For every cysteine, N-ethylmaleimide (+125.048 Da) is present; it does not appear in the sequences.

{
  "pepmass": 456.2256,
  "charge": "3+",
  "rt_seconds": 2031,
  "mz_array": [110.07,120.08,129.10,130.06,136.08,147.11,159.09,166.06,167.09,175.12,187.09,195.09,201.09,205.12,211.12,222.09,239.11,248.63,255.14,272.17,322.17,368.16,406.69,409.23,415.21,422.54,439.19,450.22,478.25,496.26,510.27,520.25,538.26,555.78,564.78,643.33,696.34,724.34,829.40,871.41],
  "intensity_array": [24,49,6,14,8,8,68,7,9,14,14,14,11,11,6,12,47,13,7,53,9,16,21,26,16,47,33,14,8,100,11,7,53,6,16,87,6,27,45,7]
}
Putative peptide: THEAVWFSHPR
Assignment confidence: secure
Modifications: none
Molecular formula: C63H87N19O16
Monoisotopic mass: 1365.6578 Da
Mass error: -2.1 ppm
Bond coverage: 10 of 10
From protein: FGENESH: predicted gene_6.216 protein (FGENESH: predicted gene_6.216, A0A061B553)
Protein positions: 2-12
Organism: Rhodotorula toruloides
Order taken from the database: none
Ions assigned: 175.12 is y1, 272.17 is y2, 409.23 is y3, 205.12 is y3++, 496.26 is y4, 248.63 is y4++, 643.33 is y5, 322.17 is y5++, 829.40 is y6, 415.21 is y6++, 564.78 is y9++, 422.54 is y10+++, 239.11 is b2, 368.16 is b3, 439.19 is b4, 538.26 is b5, 724.34 is b6, 871.41 is b7, 255.14 is y2-NH3, 478.25 is y4-H2O, 406.69 is y6-NH3++, 555.78 is y9-H2O++, 520.25 is b5-H2O, 211.12 is a2, 510.27 is a5, 696.34 is a6, 450.22 is prec-H2O+++, 201.09 is EA internal, 110.07 is immonium H, 120.08 is immonium F, 159.09 is immonium W

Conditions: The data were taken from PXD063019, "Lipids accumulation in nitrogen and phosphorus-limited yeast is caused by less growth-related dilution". Organisms in this study: Yarrowia lipolytica and Rhodotorula toruloides. Sample details: strain: IFO0880; material: cells; method: label-free data-dependent acquisition, Orbitrap Fusion Lumos. Enzymatic digestion was performed using trypsin. Fragmented using HCD.